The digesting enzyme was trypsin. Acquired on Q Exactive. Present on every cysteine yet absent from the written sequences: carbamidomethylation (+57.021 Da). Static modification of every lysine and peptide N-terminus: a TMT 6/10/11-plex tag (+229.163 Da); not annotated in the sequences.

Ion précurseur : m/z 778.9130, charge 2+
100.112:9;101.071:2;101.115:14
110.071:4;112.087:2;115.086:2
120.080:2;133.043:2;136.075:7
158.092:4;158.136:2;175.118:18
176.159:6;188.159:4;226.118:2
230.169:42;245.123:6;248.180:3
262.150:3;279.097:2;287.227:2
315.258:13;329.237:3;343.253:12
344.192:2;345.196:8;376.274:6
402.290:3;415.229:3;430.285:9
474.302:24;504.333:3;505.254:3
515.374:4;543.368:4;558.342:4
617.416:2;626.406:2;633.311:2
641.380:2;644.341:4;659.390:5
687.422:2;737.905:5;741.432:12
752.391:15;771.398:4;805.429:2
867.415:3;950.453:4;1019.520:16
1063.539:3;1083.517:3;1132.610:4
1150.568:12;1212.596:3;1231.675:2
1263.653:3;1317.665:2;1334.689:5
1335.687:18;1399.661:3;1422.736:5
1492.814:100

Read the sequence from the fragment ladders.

From precursor m/z 778.9130 and charge 2+, the neutral mass comes to 1555.811 Da.

y series read C-terminus first; origin at water plus a proton (19.018):
y1 175.118: +156.100 = R
y2 262.150: +87.032 = S
y4 474.302: +212.152 = tentatively L/I + V, order unknown
y6 752.391: +278.089 = tentatively D + Y, or F + M, or M + M(+15.99), order unknown
y7 867.415: +115.024 = D
Last y ion to whole peptide (MH+): 689.40 = a stretch that the mass alone does not identify

b-ion series, N-terminus onward, starting at 1.007 (a proton):
b1 343.253: +342.246 = L/I with the terminal +229.16
b2 430.285: +87.032 = S
b3 543.368: +113.083 = L/I
b5 805.429: +262.061 = tentatively D + M(+15.99), or M + M, order unknown
b7 1083.517: +278.088 = tentatively D + Y, or M + M(+15.99), order unknown

Between the cleavages of b 543.368 and y 867.415, by the precursor mass: 147.04 = M(+15.99)

Together the steps give LSLM(+15.99)D[gap 278.088][gap 212.152]SR, with each open stretch written as its mass. Mass does not tell L from I, so L stands for either.

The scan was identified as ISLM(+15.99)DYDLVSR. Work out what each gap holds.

The gap of 278.088 is YD, calculated 278.090.
The gap of 212.152 is LV, calculated 212.152.
Whole peptide: calculated 1555.812 Da, measured 1555.811.

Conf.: high
Fragment matches: 230.17 (whole tag) | 474.30 (y4) | 175.12 (y1) | 1019.52 (b7-CH4SO) | 752.39 (y6) | 315.26 (a1) | 343.25 (b1) | 1150.57 (y10-CH4SO) | 741.43 (b5-CH4SO) | 430.29 (b2) | 136.08 (imm(Y)) | 245.12 (y2-NH3) | 543.37 (b3) | 950.45 (y8-CH4SO) | 1132.61 (b8-CH4SO) | 515.37 (a3) | 158.09 (y1-NH3) | 1083.52 (b7) | 262.15 (y2) | 1063.54 (y9-CH4SO) | 402.29 (a2) | 867.42 (y7) | 112.09 (imm(R-NH3)) | 805.43 (b5) | 626.41 (b4-CH4SO) | 344.19 (y3-NH3) | 1231.68 (b9-CH4SO)